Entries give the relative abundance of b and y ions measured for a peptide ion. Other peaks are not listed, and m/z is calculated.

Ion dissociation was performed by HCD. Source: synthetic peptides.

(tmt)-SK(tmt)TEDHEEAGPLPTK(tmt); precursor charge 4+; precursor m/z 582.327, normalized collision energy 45
287.692:5 [y3++]
337.734:1 [b2++]
376.276:20 [y1+]
386.217:10 [b6+++]
388.258:2 [b3++]
429.231:11 [b7+++]
452.779:7 [b4++]
472.245:8 [b8+++]
477.323:23 [y2+]
495.924:2 [b9+++]
510.292:100 [b5++]
514.932:3 [b10+++]
574.376:42 [y3+]
578.822:24 [b6++]
643.343:13 [b7++]
687.460:3 [y4+]
707.864:8 [b8++]
743.383:3 [b9++]
771.894:3 [b10++]
904.550:1 [b4+]
1019.577:4 [b5+]

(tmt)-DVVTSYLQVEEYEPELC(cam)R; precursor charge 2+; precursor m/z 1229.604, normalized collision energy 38
175.119:22 [y1+]
335.150:7 [y2+]
345.197:100 [b1+]
444.266:83 [b2+]
448.234:22 [y3+]
543.334:56 [b3+]
577.276:2 [y4+]
644.382:28 [b4+]
674.329:68 [y5+]
731.414:26 [b5+]
803.372:7 [y6+]
894.477:22 [b6+]
966.435:16 [y7+]
1007.561:18 [b7+]
1095.478:9 [y8+]
1135.620:12 [b8+]
1224.520:7 [y9+]
1234.688:5 [b9+]
1323.589:6 [y10+]
1363.731:2 [b10+]
1451.647:5 [y11+]
1564.731:4 [y12+]
1915.874:1 [y15+]

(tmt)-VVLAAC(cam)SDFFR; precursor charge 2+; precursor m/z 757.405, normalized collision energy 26
175.119:25 [y1+]
322.187:3 [y2+]
329.239:76 [b1+]
428.307:54 [b2+]
469.256:100 [y3+]
541.391:39 [b3+]
584.283:2 [y4+]
612.428:31 [b4+]
671.315:7 [y5+]
683.465:19 [b5+]
831.345:9 [y6+]
843.496:11 [b6+]
902.383:22 [y7+]
930.528:3 [b7+]
973.420:40 [y8+]
1045.555:81 [b8+]
1086.504:43 [y9+]
1185.572:77 [y10+]
1192.623:17 [b9+]
1339.692:12 [b10+]

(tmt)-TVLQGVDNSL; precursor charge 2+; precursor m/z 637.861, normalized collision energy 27
132.102:5 [y1+]
219.134:33 [y2+]
331.218:2 [b1+]
333.177:8 [y3+]
430.286:19 [b2+]
448.204:11 [y4+]
543.370:47 [b3+]
604.294:3 [y6+]
671.429:75 [b4+]
728.450:61 [b5+]
732.352:3 [y7+]
827.519:100 [b6+]
942.546:55 [b7+]
1056.589:30 [b8+]
1143.621:3 [b9+]

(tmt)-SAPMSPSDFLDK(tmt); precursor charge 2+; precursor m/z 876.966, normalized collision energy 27
317.202:30 [b1+]
376.276:100 [y1+]
388.239:96 [b2+]
485.292:3 [b3+]
491.303:13 [y2+]
525.787:3 [y7++]
569.303:1 [y8++]
604.387:7 [y3+]
616.333:15 [b4+]
683.350:8 [y10++]
703.365:26 [b5+]
718.868:7 [y11++]
751.455:36 [y4+]
800.417:3 [b6+]
866.482:3 [y5+]
887.449:2 [b7+]
953.514:2 [y6+]
1002.476:20 [b8+]
1050.567:20 [y7+]
1137.599:7 [y8+]
1149.545:3 [b9+]
1262.629:2 [b10+]
1268.639:2 [y9+]
1365.692:22 [y10+]
1377.656:17 [b11+]

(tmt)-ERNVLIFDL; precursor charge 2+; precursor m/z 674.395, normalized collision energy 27
132.102:1 [y1+]
247.129:6 [y2+]
359.213:1 [b1+]
364.716:1 [b4++]
394.197:6 [y3+]
421.258:7 [b5++]
477.800:20 [b6++]
507.281:1 [y4+]
551.335:24 [b7++]
608.848:100 [b8++]
728.425:1 [b4+]
841.509:4 [b5+]
954.593:8 [b6+]
1101.662:2 [b7+]

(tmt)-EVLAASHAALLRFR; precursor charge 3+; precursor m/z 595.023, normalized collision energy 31
175.119:64 [y1+]
322.187:12 [y2+]
359.213:19 [b1+]
423.769:8 [y7++]
458.281:17 [b2+]
469.269:60 [b7++]
478.288:10 [y3+]
492.299:24 [y8++]
504.787:67 [b8++]
535.815:16 [y9++]
540.306:59 [b9++]
571.365:28 [b3+]
591.373:25 [y4+]
596.848:14 [b10++]
642.402:37 [b4+]
663.394:21 [y12++]
712.928:44 [y13++]
713.440:75 [b5+]
731.441:33 [b12++]
775.494:44 [y6+]
800.472:100 [b6+]
804.975:35 [b13++]
846.531:31 [y7+]